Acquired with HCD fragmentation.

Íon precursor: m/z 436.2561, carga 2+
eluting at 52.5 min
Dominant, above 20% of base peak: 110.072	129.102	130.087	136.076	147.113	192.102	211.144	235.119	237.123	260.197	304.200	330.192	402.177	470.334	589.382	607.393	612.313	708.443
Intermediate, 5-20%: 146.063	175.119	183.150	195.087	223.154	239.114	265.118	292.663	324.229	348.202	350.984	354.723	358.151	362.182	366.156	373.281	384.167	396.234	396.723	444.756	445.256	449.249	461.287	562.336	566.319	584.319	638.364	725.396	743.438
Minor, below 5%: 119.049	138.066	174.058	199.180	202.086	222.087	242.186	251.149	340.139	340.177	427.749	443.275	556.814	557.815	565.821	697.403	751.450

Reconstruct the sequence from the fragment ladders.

Converting the precursor at m/z 436.2561 (2+) to neutral mass gives 870.498 Da.

y ladder as read from the C-terminus, with water plus a proton (19.018) as the base:
y1 147.113: +128.095 = K
y2 260.197: +113.084 = L/I
y3 373.281: +113.084 = L/I
y4 470.334: +97.053 = P
y5 607.393: +137.059 = H
y6 708.443: +101.050 = T
Last y ion to MH+: 163.06 = Y

The b series is read from the N-terminus and starts from a proton (1.007):
b2 265.118: +264.111 = possibly T + Y
b3 402.177: +137.059 = H
b5 612.313: +210.136 = possibly L/I + P
b6 725.396: +113.083 = L/I
Taking water and the last b ion from MH+ leaves 128.10 = K

Spectrum assigned to YTHPLIK (calc. 870.496 Da). Note that the steps do not separate L from I.

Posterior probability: 99%
Ion assignments: 110.07 [imm H]; 129.10 [y1-H2O]; 130.09 [y1-NH3]; 136.08 [imm Y]; 147.11 [y1]; 183.15 [internal-PL-CO]; 211.14 [internal-PL]; 235.12 [internal-HP]; 237.12 [a2]; 239.11 [internal-TH]; 242.19 [y2-H2O]; 260.20 [y2]; 265.12 [b2]; 304.20 [y5++]; 324.23 [internal-PLI]; 348.20 [internal-HPL]; 354.72 [y6++]; 373.28 [y3]; 384.17 [b3-H2O]; 402.18 [b3]; 449.25 [internal-THPL]; 461.29 [internal-HPLI]; 470.33 [y4]; 584.32 [a5]; 607.39 [y5]; 612.31 [b5]; 697.40 [a6]; 708.44 [y6]; 725.40 [b6]